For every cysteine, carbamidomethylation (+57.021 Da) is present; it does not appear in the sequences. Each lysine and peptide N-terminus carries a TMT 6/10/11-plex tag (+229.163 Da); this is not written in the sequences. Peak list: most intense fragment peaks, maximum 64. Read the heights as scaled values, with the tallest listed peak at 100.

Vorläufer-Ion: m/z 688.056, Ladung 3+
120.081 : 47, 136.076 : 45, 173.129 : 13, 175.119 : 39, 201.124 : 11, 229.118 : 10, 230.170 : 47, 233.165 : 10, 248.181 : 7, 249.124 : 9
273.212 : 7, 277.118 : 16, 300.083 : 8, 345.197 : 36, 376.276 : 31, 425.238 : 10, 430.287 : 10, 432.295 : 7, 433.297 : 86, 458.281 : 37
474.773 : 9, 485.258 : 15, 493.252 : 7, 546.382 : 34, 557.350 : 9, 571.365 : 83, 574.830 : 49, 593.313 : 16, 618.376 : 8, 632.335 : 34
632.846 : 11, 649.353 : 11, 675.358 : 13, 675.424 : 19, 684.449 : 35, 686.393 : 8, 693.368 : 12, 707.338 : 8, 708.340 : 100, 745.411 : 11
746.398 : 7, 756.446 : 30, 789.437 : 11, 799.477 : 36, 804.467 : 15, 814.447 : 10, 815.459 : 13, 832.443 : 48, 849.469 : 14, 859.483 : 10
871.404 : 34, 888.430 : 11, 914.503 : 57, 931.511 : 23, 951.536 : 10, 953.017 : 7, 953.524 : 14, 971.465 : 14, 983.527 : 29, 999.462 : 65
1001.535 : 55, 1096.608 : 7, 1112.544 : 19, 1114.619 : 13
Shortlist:
  DLLLDDSLVSIFGNRR [confident, 99%]
Mods: only the fixed ones | Molecular formula: C88[13C]4H153N24[15N]O28 | Matched intensity: 51% | From protein: Peroxiredoxin-5, mitochondrial (PRDX5, P30044) | Position in protein: 162-177 | Protein's organism: Homo sapiens | Neutral mass: 2061.146 Da | Cleavage: one end was not made by the enzyme
Ion assignments: imm. F 120.08; internal SL-CO 173.13; y1 175.12; internal SL 201.12; internal LD 229.12; whole tag 230.17; b1 345.20; y7++ 425.24; a2 430.29; b2 458.28; y8++ 474.77; y4-NH3 485.26; b3 571.37; y10++ 574.83; y5 649.35; b4 684.45; y6-NH3 745.41; y13++ 746.40; b5 799.48; y7-NH3 832.44; y7 849.47; y15++ 859.48; b6 914.50; y8-NH3 931.51; b7-H2O 983.53; b7 1001.54; b8-H2O 1096.61; b8 1114.62

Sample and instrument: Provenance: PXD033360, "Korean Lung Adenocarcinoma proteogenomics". Species sampled: Homo sapiens. The sample: material: lung tissue; clinical group: never-smoker lung adenocarcinoma without EGFR or ALK alteration; extract: tryptic peptides, high-pH reversed-phase fraction, global proteome; fraction: 14. Digest: trypsin. Spectra were recorded on Q Exactive using HCD fragmentation.